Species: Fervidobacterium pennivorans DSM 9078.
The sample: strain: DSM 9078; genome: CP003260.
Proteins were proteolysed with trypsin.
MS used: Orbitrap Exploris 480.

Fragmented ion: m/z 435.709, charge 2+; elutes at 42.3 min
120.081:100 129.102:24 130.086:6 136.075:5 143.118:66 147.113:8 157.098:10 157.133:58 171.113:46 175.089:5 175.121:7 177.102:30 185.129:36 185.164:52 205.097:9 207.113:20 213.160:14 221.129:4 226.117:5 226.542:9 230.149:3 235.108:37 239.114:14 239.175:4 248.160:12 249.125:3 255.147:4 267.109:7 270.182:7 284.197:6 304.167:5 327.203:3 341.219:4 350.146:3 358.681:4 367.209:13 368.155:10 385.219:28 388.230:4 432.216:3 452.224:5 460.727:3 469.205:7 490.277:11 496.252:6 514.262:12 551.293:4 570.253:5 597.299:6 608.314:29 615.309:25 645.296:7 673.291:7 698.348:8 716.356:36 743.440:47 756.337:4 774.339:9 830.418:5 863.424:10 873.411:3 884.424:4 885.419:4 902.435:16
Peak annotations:
imm. F: 120.081
imm. Y: 136.075
y1: 175.121
a2: 235.108
y3: 388.230
y4: 551.293
y5: 608.314
Leading candidate: DFGYNVR (55%)